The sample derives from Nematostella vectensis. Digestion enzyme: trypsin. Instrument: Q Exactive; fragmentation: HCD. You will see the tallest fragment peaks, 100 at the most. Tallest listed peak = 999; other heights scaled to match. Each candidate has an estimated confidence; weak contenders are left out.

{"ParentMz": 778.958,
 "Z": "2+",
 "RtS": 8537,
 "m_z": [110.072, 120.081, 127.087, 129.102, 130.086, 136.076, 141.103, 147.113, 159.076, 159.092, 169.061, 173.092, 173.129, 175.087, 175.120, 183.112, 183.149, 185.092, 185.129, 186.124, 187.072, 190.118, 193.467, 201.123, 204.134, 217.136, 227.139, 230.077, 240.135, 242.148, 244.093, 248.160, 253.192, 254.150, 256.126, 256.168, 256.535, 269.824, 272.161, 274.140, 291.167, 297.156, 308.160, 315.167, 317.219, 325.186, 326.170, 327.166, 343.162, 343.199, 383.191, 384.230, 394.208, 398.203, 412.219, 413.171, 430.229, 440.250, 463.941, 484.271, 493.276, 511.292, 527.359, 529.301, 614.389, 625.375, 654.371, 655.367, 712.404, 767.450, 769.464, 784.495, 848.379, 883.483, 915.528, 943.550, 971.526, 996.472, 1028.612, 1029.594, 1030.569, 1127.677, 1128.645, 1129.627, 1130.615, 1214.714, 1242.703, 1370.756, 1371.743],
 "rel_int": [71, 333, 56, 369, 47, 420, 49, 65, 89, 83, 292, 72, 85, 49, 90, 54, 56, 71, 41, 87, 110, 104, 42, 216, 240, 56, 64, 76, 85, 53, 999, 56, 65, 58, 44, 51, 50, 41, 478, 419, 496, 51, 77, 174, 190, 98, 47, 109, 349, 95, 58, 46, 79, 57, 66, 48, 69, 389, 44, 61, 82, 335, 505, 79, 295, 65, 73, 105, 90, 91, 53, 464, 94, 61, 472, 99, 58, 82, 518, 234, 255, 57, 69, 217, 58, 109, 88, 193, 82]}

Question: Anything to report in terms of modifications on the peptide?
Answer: Negative.

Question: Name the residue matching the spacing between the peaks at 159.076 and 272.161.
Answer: The match is leucine or isoleucine (L/I): gap 113.085, residue mass 113.084.

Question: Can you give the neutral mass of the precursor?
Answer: 1555.901 Da, found by subtracting 1.00728 from the m/z and multiplying the difference by 2.

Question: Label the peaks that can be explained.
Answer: y10+ 1028.612; y5+ 527.359; b3+ 272.161; y9+ 915.528; y8+ 784.495; y1-H2O+ 129.102; b6-H2O+ 511.292; y6+ 614.389; b11+ 1030.569; y2+ 204.134; y3+ 317.219; y12+ 1214.714; b4-H2O+ 325.186; b4+ 343.199; b2+ 159.076; y2-H2O+ 186.124; b6+ 529.301; b5+ 430.229; b5-H2O+ 412.219; y1+ 147.113; b3-H2O+ 254.150; y11+ 1127.677; internal-ALA 256.168; y1-NH3+ 130.086; y8-NH3++ 384.230

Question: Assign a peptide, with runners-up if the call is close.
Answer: SALASVIMGLSPLLGK (prob. 99%)

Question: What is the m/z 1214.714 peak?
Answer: The ion observed at m/z 1214.714 is y12+. It represents the last 12 residues (SVIMGLSPLLGK), charge 1+.

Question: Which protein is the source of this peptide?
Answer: Phosphatase PP2A regulatory subunit A/Splicing factor 3B subunit 1-like HEAT repeat domain-containing protein (NEMVEDRAFT_v1g237453, A7SRI7), residues 343 to 358.

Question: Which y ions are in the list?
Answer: y1, y2, y3, y5, y6, y8, y9, y10, y11 and y12.

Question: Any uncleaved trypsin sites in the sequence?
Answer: None.